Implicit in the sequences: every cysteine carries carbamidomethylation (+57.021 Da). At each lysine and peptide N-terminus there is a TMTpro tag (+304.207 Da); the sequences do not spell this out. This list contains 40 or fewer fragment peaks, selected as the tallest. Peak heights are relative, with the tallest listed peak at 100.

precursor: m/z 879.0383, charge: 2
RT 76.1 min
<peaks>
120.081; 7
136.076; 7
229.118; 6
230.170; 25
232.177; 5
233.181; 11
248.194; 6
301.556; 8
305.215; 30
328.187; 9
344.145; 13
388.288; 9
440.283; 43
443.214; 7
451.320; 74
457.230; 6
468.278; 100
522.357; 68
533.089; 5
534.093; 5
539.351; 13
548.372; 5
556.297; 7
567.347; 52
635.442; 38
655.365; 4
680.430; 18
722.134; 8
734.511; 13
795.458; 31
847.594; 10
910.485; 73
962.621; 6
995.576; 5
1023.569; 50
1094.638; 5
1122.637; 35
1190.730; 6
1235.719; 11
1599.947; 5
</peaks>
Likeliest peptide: YVLDDLVIAK 99%
PTMs: only the fixed ones | Elemental formula: C70[13C]14H139N13[15N]4O22 | Precursor error: -0.6 ppm | Cleavages seen: 9 of 9 | Protein's organism: Rattus norvegicus | Order not shown by the fragments: none
Fragment ions: 451.32 is y1+ +K, 522.36 is y2+ +A, 635.44 is y3+ +I, 734.51 is y4+ +V, 847.59 is y5+ +L, 962.62 is y6+ +D, 1190.73 is y8+ +LD, 468.28 is b1+ +Y, 567.35 is b2+ +V, 680.43 is b3+ +L, 795.46 is b4+ +D, 910.49 is b5+ +D, 1023.57 is b6+ +L, 1122.64 is b7+ +V, 1235.72 is b8+ +I, 440.28 is a1+, 539.35 is a2+, 995.58 is a6+, 1094.64 is a7+, 229.12 is int(LD), 328.19 is int(VLD), 344.15 is int(LDD), 443.21 is int(VLDD), 457.23 is int(LDDL), 136.08 is Y immonium, 305.22 is whole tag

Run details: Organism: Rattus norvegicus. Recorded for this sample: material: whole brain. The digesting enzyme was trypsin. Mass spectrometer: Orbitrap Fusion. Fragmentation method: HCD.